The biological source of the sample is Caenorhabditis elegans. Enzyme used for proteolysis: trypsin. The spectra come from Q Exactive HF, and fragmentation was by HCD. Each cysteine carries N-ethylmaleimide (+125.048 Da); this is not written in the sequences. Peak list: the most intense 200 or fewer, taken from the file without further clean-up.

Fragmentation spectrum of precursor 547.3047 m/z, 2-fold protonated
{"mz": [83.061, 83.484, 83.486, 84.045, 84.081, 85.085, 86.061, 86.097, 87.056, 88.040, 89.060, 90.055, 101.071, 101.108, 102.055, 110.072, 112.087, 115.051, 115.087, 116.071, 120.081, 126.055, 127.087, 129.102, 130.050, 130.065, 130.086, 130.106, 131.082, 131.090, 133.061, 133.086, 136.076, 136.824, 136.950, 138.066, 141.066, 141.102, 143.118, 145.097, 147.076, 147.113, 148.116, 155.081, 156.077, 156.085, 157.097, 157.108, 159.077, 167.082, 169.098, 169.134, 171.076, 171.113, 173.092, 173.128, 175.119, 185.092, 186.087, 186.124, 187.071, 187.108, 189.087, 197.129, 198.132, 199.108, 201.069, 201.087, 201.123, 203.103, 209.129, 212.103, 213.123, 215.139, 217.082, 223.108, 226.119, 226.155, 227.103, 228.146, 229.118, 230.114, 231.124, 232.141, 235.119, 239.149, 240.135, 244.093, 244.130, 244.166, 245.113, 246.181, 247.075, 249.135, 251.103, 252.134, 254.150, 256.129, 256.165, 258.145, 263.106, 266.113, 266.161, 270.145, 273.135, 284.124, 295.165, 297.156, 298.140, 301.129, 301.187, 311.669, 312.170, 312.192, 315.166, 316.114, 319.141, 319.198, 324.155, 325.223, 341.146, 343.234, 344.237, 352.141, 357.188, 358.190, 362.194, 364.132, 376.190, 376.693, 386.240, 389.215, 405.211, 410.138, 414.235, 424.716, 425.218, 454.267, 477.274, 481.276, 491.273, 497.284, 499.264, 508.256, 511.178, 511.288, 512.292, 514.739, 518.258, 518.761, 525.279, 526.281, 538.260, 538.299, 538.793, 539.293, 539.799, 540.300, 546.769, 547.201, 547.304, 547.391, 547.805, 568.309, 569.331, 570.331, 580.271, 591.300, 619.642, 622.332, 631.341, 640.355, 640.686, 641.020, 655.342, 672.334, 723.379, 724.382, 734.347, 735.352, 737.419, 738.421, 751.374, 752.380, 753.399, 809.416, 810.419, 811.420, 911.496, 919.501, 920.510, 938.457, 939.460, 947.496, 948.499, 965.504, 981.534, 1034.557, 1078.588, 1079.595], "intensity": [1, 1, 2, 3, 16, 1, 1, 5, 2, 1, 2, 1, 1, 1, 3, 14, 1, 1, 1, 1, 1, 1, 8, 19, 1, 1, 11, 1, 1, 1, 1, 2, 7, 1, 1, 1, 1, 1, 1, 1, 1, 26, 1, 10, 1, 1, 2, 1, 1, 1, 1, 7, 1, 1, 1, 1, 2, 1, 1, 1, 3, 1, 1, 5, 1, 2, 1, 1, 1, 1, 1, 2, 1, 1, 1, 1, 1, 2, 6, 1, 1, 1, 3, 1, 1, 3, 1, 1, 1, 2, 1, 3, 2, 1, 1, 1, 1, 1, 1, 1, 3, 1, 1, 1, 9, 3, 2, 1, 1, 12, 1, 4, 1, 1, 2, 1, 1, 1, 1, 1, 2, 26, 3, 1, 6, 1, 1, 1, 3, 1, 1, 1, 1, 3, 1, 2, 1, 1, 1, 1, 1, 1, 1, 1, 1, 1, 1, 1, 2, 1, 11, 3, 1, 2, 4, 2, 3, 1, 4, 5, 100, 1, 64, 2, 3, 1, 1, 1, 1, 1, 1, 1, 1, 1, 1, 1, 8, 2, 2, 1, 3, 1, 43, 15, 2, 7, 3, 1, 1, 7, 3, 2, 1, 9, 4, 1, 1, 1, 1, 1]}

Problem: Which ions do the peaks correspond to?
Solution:
y1 +K: 147.113
y2 +V: 246.181
y3 +P: 343.234
y5 +PE: 569.331
y7 +PA: 737.419
b2 +RA: 228.146
b3 +E: 357.188
b5 +PA: 525.279
b6 +P: 622.332
b6(2+): 311.669
b7 +E: 751.374
b7(2+): 376.190
b8(2+) +P: 424.716
b9 +V: 947.496
y1-H2O: 129.102
y1-NH3: 130.086
y3-H2O: 325.223
y4-H2O: 454.267
b5-NH3: 508.256
b7-NH3: 734.347
a5: 497.284
a7: 723.379
a9: 919.501
precursor-H2O(2+): 538.299
precursor-NH3(2+): 538.793
precursor(2+): 547.304
int. PA-CO: 141.102
int. PA: 169.098
int. PV-CO: 169.134
int. AE-CO: 173.092
int. PV: 197.129
int. EP-CO: 199.108
int. AE: 201.087
int. EP: 227.103
int. AEP: 298.140
int. PEP: 324.155
Imm-E-H2O: 84.045
Imm-K-NH3: 84.081
Imm-K: 101.108
Imm-E: 102.055
Imm-R-NH3: 112.087
Imm-K-NH3 isotope: 85.085
y1-NH3 isotope: 131.090
y1 isotope: 148.116
int. PV isotope: 198.132
b6(2+) isotope: 312.170
y3 isotope: 344.237
b3 isotope: 358.190
b7(2+) isotope: 376.693
b8(2+) isotope: 425.218
b5 isotope: 526.281
precursor-NH3(2+) isotope: 539.293
precursor(2+) isotope: 547.805
y5 isotope: 570.331
a7 isotope: 724.382
b7-NH3 isotope: 735.352
y7 isotope: 738.421
b7 isotope: 752.380
a9 isotope: 920.510
b9 isotope: 948.499

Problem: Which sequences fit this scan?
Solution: RAEPAPEPVK, probability 0.98

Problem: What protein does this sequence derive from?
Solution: Eukaryotic translation initiation factor 3 30 kDa subunit (eif-3.j, Q9XWP7), residues 18 to 27.

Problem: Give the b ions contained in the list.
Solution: b2, b3, b5, b6, b7, b8 and b9.

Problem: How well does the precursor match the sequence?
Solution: Error +1.9 ppm vs. calculated m/z 547.3037.